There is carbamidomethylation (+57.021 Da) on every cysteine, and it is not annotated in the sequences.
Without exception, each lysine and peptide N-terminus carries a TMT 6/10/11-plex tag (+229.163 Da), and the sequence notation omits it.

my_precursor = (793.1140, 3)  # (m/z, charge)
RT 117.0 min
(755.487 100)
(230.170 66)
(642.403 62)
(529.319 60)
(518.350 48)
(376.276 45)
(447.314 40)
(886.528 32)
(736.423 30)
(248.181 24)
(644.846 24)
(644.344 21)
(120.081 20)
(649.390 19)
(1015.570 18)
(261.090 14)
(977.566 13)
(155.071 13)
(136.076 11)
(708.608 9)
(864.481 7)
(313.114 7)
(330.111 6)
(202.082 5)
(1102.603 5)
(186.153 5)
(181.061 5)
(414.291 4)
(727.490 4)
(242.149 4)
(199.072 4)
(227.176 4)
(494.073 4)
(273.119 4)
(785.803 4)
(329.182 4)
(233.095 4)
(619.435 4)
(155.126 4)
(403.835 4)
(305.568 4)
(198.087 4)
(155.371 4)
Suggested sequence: ALDLLMESNAIIQSMAAK
ID confidence: high
Also possible: none found
Calculated mass: 2376.3162 Da
Mass error: +1.7 ppm
Intensity explained: 77%
Backbone bonds with an ion: 14 of 17
Species: Mus musculus
Observed mass: 2376.320 Da
Residues the ladder does not order: A1-L2, N9-I11
Peak labels: 202.082 is int. SN, 227.176 is int. LL, 230.170 is intact tag, 233.095 is int. ME-CO, 242.149 is int. IQ, 261.090 is int. ME, 273.119 is int. SNA, 329.182 is int. IQS, 376.276 is y1, 414.291 is b2, 447.314 is y2, 518.350 is y3, 529.319 is b3, 642.403 is b4, 649.390 is y4, 727.490 is a5, 736.423 is y5, 755.487 is b5, 864.481 is y6, 886.528 is b6, 977.566 is y7, 1015.570 is b7, 1102.603 is b8

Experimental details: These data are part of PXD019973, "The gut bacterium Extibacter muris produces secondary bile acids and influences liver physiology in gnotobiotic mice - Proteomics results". Sample from Mus musculus. Mice were colonized from birth with the minimal microbiota Oligo-MM with or without Extibacter muris and fed a low-fat or high-fat diet for eight weeks. Liver proteomes were measured by TMT-labelled untargeted proteomics to assess the effect of E. muris colonization. Liver lysed in urea/CHAPS buffer, desalted, TMT-10-plex labelled; nano-UPLC (C18, 150 min gradient) on Q Exactive HF; search against mouse UniProt in ProteomeDiscoverer 2.2. Sample details: material: liver. Proteins were digested with trypsin. The spectra were recorded on Q Exactive HF.